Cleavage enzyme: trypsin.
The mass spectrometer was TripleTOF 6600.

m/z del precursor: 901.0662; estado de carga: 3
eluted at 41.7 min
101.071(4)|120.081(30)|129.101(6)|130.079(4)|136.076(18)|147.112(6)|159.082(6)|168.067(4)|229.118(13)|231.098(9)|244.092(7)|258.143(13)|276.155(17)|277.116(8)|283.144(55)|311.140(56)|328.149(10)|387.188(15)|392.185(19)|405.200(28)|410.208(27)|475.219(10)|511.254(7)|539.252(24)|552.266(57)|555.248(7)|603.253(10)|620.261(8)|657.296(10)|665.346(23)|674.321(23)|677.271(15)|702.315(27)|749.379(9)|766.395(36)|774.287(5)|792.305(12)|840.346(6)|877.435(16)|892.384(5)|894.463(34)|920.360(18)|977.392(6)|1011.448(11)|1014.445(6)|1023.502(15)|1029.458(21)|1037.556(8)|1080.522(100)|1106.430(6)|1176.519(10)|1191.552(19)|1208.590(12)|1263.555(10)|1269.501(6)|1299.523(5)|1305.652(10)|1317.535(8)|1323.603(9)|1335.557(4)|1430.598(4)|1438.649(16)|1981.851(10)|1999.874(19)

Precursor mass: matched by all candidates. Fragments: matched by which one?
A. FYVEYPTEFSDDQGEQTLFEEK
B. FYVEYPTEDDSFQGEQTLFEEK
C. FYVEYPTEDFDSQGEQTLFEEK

Answer: A

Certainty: 99%
Explained peaks: 147.112 is y1, 276.155 is y2, 405.200 is y3, 552.266 is y4, 665.346 is y5, 766.395 is y6, 894.463 is y7, 1023.502 is y8, 1080.522 is y9, 1208.590 is y10, 1323.603 is y11, 1438.649 is y12, 1999.874 is y17, 311.140 is b2, 410.208 is b3, 539.252 is b4, 702.315 is b5, 1029.458 is b8, 1176.519 is b9, 1263.555 is b10, 129.101 is y1-H2O, 258.143 is y2-H2O, 387.188 is y3-H2O, 749.379 is y6-NH3, 877.435 is y7-NH3, 1191.552 is y10-NH3, 892.384 is y15-H2O 2+, 1981.851 is y17-H2O, 1011.448 is b8-H2O, 283.144 is a2, 511.254 is a4, 674.321 is a5, 229.118 is VE internal, 231.098 is TE internal, 244.092 is DQ internal, 328.149 is PTE internal, 392.185 is YVE internal, 475.219 is PTEF internal, 555.248 is YVEY internal, 101.071 is imm(Q), 120.081 is imm(F), 136.076 is imm(Y)